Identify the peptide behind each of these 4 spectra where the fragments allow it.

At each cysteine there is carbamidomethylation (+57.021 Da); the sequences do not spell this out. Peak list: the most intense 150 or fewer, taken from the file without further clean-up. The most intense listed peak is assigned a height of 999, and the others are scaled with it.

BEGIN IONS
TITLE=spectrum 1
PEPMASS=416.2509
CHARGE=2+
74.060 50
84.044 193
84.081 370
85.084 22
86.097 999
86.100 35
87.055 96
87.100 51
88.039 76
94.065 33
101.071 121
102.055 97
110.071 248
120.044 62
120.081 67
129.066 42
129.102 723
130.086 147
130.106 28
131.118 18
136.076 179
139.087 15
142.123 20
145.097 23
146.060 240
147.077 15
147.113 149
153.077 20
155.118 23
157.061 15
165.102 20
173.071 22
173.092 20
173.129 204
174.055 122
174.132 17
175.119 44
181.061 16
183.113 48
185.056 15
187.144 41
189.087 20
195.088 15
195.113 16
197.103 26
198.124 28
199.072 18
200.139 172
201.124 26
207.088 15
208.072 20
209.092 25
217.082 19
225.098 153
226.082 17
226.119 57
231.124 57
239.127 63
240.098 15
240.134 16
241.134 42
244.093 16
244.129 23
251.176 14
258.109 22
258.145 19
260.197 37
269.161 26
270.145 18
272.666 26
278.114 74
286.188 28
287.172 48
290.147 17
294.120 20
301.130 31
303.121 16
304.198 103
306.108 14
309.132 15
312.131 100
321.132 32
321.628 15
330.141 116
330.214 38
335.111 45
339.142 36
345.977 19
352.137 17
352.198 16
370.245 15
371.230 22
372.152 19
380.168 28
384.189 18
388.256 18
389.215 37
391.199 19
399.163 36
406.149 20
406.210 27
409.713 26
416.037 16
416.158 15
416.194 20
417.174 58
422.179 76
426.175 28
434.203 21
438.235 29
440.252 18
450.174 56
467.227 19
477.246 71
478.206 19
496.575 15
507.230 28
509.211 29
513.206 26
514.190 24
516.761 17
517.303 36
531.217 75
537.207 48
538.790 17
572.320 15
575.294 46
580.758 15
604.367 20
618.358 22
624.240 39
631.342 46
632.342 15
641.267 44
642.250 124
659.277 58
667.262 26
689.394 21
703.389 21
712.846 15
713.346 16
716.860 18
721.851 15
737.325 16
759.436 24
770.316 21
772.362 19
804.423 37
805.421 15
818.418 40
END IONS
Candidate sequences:
* KAKEN[Deamidated]LK [very strong, 98%]
Calculated monoisotopic mass: 830.4862 Da
Observed mass: 830.487 Da
Ion assignments: imm E-18 = 84.044, imm K-17 = 84.081, imm K-17 iso1 = 85.084, imm L/I = 86.097, imm L/I iso1 = 87.100, imm E = 102.055, y1-18 = 129.102, y1-17 = 130.086, y1-18 iso1 = 130.106, y1 = 147.113, b2-17 = 183.113, b2 = 200.139, y4-17^2 = 244.129, y2 = 260.197, y6^2 = 352.198, b4-17 = 440.252, b5 = 572.320, y6 = 703.389

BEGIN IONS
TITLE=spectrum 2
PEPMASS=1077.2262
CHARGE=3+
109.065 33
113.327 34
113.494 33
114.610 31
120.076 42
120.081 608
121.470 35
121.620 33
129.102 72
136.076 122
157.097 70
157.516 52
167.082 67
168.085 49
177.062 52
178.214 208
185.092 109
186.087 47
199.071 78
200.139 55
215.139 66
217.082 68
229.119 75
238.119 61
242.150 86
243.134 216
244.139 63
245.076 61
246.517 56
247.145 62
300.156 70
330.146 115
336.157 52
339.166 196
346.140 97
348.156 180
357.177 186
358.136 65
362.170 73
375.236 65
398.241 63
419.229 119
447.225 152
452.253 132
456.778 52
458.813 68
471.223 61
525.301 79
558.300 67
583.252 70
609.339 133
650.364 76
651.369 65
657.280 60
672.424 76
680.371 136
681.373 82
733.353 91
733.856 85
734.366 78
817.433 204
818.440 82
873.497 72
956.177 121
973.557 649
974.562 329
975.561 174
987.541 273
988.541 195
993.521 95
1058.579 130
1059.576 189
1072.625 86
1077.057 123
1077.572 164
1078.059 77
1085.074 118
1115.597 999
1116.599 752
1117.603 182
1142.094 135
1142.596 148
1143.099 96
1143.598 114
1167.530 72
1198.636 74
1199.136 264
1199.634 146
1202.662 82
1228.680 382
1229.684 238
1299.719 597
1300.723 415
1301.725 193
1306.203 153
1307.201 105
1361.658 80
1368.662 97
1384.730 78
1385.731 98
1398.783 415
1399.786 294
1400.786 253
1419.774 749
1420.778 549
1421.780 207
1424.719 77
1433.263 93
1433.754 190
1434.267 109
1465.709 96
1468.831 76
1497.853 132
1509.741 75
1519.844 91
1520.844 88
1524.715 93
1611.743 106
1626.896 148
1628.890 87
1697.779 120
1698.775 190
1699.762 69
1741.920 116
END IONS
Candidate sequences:
* ESFPSATILDALNQDEVVAIGAGIHAFSLSR isolated at M+1 [strong, 90%]
Calculated monoisotopic mass: 3227.6463 Da
Observed mass: 3228.657 Da (M+1 peak)
Ion assignments: imm F = 120.081, internal-PS-28 = 157.097, internal-PS-18 = 167.082, internal-PS = 185.092, internal-GAG = 186.087, b2-18 = 199.071, internal-TI = 215.139, b2 = 217.082, internal-LD = 229.119, internal-AIG = 242.150, y2-18 = 244.139, internal-DE = 245.076, internal-LDA = 300.156, a3 = 336.157, b3-18 = 346.140, internal-PSAT = 357.177, internal-NQD = 358.136, y3 = 375.236, internal-AFSL = 419.229, internal-LNQD = 471.223, y11^2 = 558.300, y5 = 609.339, y13^2 = 650.364, y6 = 680.371, y6 iso1 = 681.373, y7 = 817.433, y7 iso1 = 818.440, y9 = 987.541, y9 iso1 = 988.541, y10 = 1058.579, y10 iso1 = 1059.576, y11 = 1115.597, y11 iso1 = 1116.599, y11 iso2 = 1117.603, y22^2 = 1142.094, y22^2 iso1 = 1142.596, y22^2 iso2 = 1143.099, y22^2 iso3 = 1143.598, y23^2 = 1198.636, y23^2 iso1 = 1199.136, y23^2 iso2 = 1199.634, y12 = 1228.680, y12 iso1 = 1229.684, y13 = 1299.719, y13 iso1 = 1300.723, y13 iso2 = 1301.725, y27^2 = 1384.730, y14 = 1398.783, y14 iso1 = 1399.786, y14 iso2 = 1400.786, y28^2 = 1433.263, y28^2 iso1 = 1433.754, y28^2 iso2 = 1434.267, y15 = 1497.853, y16 = 1626.896, y17 = 1741.920

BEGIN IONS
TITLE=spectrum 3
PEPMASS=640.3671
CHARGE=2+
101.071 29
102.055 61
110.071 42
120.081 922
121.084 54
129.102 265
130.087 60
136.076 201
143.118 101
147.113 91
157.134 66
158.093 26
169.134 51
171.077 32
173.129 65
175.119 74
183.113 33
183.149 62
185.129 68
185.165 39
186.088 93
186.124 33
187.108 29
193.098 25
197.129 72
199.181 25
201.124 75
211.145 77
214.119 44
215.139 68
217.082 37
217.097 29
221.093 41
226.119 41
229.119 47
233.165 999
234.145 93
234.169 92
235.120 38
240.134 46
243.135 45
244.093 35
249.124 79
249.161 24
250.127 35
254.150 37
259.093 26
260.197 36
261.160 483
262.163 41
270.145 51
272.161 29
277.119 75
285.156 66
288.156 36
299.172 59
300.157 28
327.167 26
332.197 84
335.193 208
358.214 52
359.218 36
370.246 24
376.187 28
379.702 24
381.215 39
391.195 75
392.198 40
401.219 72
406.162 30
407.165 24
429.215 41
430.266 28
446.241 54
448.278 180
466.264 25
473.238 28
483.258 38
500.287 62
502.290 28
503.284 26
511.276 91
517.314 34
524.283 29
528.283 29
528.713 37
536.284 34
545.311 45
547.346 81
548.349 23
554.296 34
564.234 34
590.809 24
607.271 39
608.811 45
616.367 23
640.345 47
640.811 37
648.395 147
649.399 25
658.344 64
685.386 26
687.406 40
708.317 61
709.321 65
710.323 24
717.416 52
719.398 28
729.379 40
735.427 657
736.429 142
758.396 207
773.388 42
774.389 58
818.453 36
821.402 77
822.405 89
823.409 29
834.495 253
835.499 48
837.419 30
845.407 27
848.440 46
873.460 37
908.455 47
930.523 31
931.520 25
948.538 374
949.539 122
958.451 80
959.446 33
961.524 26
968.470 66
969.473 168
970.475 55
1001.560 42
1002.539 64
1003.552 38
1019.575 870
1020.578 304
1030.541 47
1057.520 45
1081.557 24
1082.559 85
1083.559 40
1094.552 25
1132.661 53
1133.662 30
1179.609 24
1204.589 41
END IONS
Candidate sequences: unknown
Observed mass: 1278.720 Da

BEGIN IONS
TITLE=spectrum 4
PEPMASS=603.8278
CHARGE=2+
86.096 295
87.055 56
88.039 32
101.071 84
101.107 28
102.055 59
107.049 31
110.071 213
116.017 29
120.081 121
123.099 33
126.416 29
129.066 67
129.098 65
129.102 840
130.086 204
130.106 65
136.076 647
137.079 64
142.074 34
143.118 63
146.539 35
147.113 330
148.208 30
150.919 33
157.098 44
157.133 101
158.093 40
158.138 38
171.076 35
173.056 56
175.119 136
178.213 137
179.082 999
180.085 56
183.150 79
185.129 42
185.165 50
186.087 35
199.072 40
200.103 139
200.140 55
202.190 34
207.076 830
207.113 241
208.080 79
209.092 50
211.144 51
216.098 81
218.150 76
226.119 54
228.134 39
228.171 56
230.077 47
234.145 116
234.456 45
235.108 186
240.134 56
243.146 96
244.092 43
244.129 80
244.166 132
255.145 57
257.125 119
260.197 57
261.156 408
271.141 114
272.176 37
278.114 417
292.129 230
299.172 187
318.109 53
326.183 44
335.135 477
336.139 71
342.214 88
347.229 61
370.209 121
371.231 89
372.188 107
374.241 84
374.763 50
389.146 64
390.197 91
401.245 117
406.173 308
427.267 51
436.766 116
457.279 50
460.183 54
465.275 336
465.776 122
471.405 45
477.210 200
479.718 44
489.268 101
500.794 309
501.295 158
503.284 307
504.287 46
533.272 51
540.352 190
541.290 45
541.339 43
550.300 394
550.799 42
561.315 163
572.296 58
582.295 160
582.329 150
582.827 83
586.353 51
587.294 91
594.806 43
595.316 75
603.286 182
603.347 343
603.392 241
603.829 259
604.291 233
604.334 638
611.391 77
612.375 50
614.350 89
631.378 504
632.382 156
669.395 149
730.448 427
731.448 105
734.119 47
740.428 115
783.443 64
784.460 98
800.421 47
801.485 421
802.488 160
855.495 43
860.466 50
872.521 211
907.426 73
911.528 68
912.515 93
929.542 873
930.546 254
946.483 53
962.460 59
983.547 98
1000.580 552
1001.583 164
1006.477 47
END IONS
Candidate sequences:
* [Acetyl]-YAGAAVKIENK isolated at M+1 [strong, 90%]
Calculated monoisotopic mass: 1204.6452 Da
Observed mass: 1205.641 Da (M+1 peak)
Ion assignments: imm L/I = 86.096, imm N = 87.055, imm K = 101.107, imm E = 102.055, y1-18 = 129.102, y1-17 = 130.086, y1-18 iso1 = 130.106, imm Y = 136.076, imm Y iso1 = 137.079, y1 = 147.113, internal-AGA = 200.103, y2-18 = 243.146, y2-17 = 244.129, y2 = 261.156, internal-AGAA = 271.141, internal-GAAV = 299.172, internal-KIE = 371.231, y3-18 = 372.188, y3 = 390.197, y7^2 = 401.245, y8^2 = 436.766, y9^2 = 465.275, y9^2 iso1 = 465.776, y10^2 = 500.794, y10^2 iso1 = 501.295, y4 = 503.284, y4 iso1 = 504.287, y5-17 = 614.350, y5 = 631.378, y5 iso1 = 632.382, y6 = 730.448, y6 iso1 = 731.448, y7-17 = 784.460, y7 = 801.485, y7 iso1 = 802.488, y8-17 = 855.495, y8 = 872.521, y9-18 = 911.528, y9-17 = 912.515, y9 = 929.542, y9 iso1 = 930.546, y10-17 = 983.547, y10 = 1000.580, y10 iso1 = 1001.583

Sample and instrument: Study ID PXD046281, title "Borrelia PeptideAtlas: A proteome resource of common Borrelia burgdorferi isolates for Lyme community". The sample analysed here came from Borreliella burgdorferi. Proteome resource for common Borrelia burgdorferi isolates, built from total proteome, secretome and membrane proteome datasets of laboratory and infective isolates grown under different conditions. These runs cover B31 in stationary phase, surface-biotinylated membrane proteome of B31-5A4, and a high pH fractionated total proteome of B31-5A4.